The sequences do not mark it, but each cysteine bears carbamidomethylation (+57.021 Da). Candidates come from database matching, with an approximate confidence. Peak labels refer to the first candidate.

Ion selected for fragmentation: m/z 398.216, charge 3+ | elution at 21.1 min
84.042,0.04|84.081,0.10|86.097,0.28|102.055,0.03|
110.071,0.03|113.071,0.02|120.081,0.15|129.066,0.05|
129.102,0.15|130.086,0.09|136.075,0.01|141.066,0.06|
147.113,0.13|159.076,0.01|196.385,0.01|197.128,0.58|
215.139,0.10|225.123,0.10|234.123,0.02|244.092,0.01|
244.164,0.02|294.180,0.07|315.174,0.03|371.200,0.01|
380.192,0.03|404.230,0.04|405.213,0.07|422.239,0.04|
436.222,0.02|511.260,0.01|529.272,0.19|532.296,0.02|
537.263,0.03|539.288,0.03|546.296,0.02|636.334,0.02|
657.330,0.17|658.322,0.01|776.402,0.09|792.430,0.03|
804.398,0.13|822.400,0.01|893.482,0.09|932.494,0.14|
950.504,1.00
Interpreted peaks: 950.50 = y(8), 86.10 = imm(L/I), 120.08 = imm(F), 129.10 = y(1)-H2O, 932.49 = y(8)-H2O, 147.11 = y(1), 225.12 = b(2)-H2O, 84.08 = imm(K-NH3), 215.14 = a(2), 130.09 = y(1)-NH3, 893.48 = y(7), 294.18 = y(2), 405.21 = y(3)-NH3, 141.07 = internal-GT-H2O, 422.24 = y(3), 404.23 = y(3)-H2O, 537.26 = y(4), 315.17 = internal-GTR, 102.06 = a(1), 792.43 = y(6), 539.29 = b(5)-H2O, 636.33 = y(5), 532.30 = y(9)^2, 159.08 = internal-GT, 244.09 = internal-DQ, 371.20 = internal-RVD
Possible identities:
- ELGTRVDQFK [confident]
PTMs: none; Calculated monoisotopic mass: 1191.6248 Da; Bond coverage: 9 of 9; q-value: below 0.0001; Source protein: Eukaryotic translation initiation factor 3 subunit M (SMACR_00633, A0A8S8ZYU7); Position in protein: 360-369; Taxon: Sordaria macrospora; Precursor neutral mass: 1191.626 Da; Order not shown by the fragments: none

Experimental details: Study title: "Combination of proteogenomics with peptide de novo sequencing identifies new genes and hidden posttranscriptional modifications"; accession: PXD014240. Species: Sordaria macrospora. Sample conditions: strain: R19027 (wild type); genotype: wild type; genome: PRJNA391581; material: mycelium; time: 7 days; medium: BMM liquid medium; method: trypsin digestion, pH 8. The proteins underwent trypsin digestion.